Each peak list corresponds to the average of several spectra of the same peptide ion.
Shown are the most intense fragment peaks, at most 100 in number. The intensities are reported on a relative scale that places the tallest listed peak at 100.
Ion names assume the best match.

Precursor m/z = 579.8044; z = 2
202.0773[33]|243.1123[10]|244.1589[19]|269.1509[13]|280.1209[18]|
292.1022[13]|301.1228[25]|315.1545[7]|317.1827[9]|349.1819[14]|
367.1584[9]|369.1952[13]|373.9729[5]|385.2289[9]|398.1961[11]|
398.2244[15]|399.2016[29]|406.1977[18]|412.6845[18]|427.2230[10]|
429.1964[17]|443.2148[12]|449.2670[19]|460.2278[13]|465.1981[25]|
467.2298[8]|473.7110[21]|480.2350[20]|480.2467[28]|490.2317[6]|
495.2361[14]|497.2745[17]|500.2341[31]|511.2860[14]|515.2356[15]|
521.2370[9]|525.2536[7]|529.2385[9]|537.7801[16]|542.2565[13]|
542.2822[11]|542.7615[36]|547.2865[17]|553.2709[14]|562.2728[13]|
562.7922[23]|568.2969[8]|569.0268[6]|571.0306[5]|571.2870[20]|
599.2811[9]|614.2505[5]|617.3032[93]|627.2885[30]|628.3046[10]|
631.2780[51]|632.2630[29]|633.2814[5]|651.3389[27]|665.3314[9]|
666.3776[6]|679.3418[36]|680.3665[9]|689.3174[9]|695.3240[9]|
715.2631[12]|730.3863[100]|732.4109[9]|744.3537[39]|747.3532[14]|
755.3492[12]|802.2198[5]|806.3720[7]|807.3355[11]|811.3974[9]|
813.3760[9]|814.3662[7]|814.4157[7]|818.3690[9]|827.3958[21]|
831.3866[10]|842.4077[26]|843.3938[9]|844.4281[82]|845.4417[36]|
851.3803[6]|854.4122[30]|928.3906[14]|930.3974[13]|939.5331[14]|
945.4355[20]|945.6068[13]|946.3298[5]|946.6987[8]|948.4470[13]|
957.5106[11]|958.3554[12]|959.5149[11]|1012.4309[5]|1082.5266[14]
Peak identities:
317.1827 → y3
480.2467 → y4
617.3032 → y5
730.3863 → y6
844.4281 → y7
957.5106 → y8
202.0773 → b2
315.1545 → b3
429.1964 → b4
542.2822 → b5
679.3418 → b6
842.4077 → b7
827.3958 → y7-NH3
525.2536 → b5-NH3
651.3389 → a6
814.4157 → a7
571.2870 → precursor-NH3++
845.4417 → y7 M+1
Call: SNLNLHYAAR
Probability correct: 99%
Modified residues: none

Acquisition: The biological material was derived from Zea mays. For these spectra the fragmentation method was CID.